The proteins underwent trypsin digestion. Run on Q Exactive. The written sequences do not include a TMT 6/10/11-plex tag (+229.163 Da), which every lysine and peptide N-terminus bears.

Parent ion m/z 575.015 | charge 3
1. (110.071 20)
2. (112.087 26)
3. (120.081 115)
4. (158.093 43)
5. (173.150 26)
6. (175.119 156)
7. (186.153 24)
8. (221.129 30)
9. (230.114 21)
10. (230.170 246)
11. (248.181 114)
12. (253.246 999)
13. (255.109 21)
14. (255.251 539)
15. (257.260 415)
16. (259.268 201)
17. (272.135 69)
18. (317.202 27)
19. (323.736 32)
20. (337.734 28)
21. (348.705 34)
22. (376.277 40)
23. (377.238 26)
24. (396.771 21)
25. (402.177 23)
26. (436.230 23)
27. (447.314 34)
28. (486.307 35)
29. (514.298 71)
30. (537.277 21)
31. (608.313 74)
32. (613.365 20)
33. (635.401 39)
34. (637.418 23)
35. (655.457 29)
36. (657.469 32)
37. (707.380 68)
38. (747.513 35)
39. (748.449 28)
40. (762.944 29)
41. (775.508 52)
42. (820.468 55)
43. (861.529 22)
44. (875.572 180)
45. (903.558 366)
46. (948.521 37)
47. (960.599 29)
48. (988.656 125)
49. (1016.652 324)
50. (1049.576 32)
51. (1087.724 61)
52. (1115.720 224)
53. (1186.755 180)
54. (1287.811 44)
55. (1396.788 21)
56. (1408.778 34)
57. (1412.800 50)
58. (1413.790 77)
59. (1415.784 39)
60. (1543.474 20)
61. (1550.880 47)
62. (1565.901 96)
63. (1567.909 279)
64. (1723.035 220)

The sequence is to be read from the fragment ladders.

A neutral mass of 1722.023 Da follows from the precursor at m/z 575.015 with charge 3+.

y ladder, starting at 19.018 for water plus a proton, read from the C-terminus:
y1 175.119: +156.101 = R
y3 436.230: +261.111 = a gap consistent with F + N
y4 537.277: +101.047 = T
y5 608.313: +71.036 = A
y6 707.380: +99.067 = V
y7 820.468: +113.088 = L/I
y8 948.521: +128.053 = Q
y9 1049.576: +101.055 = T
From the final y ion to the full peptide (MH+): 673.45 = a gap consistent with K(+229.16) + S, after taking off the terminal +229.16

Reading the b ions from the N-terminus, with a proton (1.007) as the start:
b1 317.202: +316.195 = S with the terminal +229.16
b3 775.508: +458.306 = a gap consistent with K(+229.16) + T
b5 1016.652: +241.144 = a gap consistent with L/I + Q
b6 1115.720: +99.068 = V
b7 1186.755: +71.035 = A
b8 1287.811: +101.056 = T
Beyond the last b ion, up to the whole peptide (MH+, less water): 417.21 = a stretch of undetermined residues

From b 317.202, y 1049.576 and the neutral mass: 357.26 = K(+229.16)

The steps fix SKTQLVAT(261.111 Da)R, where a mass stands for residues that they leave open. Any L could be I.

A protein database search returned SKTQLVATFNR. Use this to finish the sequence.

261.111 Da is FN, whose residues add up to 261.111.
Calculated mass 1722.019 Da; observed 1722.023 Da.

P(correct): 99%
Marked peaks:
| m/z | ion |
|---|---|
| 1016.652 | b_5 |
| 230.170 | cleaved tag |
| 1115.720 | b_6 |
| 1723.035 | p |
| 1186.755 | b_7 |
| 175.119 | y_1 |
| 988.656 | a_5 |
| 120.081 | imm. F |
| 608.313 | y_5 |
| 272.135 | y_2-NH3 |
| 707.380 | y_6 |
| 1087.724 | a_6 |
| 820.468 | y_7 |
| 775.508 | b_3 |
| 1287.811 | b_8 |
| 158.093 | y_1-NH3 |
| 635.401 | b_8-H2O 2+ |
| 948.521 | y_8 |
| 747.513 | a_3 |
| 1049.576 | y_9 |
| 337.734 | b_2 2+ |
| 317.202 | b_1 |
| 112.087 | imm. R-NH3 |
| 436.230 | y_3 |
| 537.277 | y_4 |